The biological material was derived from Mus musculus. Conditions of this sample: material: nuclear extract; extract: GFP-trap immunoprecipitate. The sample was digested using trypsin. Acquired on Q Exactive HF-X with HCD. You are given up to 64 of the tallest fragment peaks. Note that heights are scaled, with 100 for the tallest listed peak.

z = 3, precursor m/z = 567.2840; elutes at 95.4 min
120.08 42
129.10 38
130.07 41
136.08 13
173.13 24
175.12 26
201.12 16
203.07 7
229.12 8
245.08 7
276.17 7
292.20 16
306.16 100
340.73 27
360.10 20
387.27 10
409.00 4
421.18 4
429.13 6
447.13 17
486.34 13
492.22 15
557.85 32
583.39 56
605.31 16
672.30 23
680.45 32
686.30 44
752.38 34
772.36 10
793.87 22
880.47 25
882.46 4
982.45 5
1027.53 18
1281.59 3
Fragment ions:
m/z 120.08: imm. F
m/z 173.13: a2
m/z 175.12: y1
m/z 201.12: b2
m/z 203.07: int(SD)
m/z 229.12: int(DL)
m/z 245.08: int(DE)
m/z 276.17: int(FK)
m/z 306.16: y2
m/z 360.10: int(DED)
m/z 421.18: y3
m/z 447.13: int(SDED)
m/z 492.22: y4
m/z 605.31: y5
m/z 752.38: y6
m/z 793.87: y13^2
m/z 880.47: y7
m/z 1027.53: y8
Candidates:
#1 LSDEDLFKFLADMR [99%]
Modified residues: none | Formula: C76H118N18O24S | Monoisotopic mass: 1698.8287 Da | Error: +0.9 ppm | Bonds covered: 10 of 13 | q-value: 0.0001 | Precursor neutral mass: 1698.830 Da